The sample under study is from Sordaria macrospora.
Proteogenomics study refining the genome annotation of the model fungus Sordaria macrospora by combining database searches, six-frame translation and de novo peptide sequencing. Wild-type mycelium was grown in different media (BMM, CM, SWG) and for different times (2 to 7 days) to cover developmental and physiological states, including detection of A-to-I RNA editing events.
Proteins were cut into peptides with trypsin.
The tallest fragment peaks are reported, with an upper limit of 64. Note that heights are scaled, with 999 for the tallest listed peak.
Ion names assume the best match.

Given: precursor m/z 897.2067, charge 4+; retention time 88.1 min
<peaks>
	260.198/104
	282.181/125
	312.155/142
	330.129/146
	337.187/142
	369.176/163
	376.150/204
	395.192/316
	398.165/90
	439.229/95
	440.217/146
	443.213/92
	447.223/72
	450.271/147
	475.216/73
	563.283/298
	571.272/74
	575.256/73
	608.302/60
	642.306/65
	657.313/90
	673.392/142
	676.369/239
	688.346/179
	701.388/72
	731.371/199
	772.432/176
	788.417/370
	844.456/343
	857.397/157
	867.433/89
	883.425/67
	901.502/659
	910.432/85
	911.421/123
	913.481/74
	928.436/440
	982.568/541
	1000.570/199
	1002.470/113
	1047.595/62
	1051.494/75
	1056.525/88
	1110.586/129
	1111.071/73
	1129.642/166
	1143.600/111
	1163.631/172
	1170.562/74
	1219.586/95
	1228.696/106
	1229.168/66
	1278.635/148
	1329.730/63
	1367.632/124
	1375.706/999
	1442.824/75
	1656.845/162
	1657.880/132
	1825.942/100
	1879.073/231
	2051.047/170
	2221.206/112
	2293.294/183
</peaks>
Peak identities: y2 260.198, y6 673.392, y7 788.417, y8 901.502, y9 1000.570, y10 1163.631, y11 1278.635, y12 1375.706, y12(2+) 688.346, y19 2051.047, b3 330.129, b4 443.213, b5 571.272, b8 857.397, b9 928.436, b14 1367.632, y9-H2O 982.568, b9-H2O 910.432, b9-NH3 911.421, int. PAL 282.181, int. PVD 312.155, int. APAP 337.187, int. PVDG 369.176, int. PDY 376.150, int. PAPE 395.192, int. PVDGA 440.217, int. PAPAL 450.271, int. PDYV 475.216, int. PAPEPA 563.283
Call: AEEIQSQAAPVDGAPAPEPAPALPDYVLDENAVLK - probable
Modifications: none
Chemical formula: C159H249N39O55
Monoisotopic mass: 3584.7886 Da
Error: +2.5 ppm
Explained intensity: 62%
Cleavages seen: 15 of 34
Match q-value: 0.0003
Protein: Pathogen-related protein (SMACR_04517, A0A8S8ZL41)
Cleavage: one end was not made by the enzyme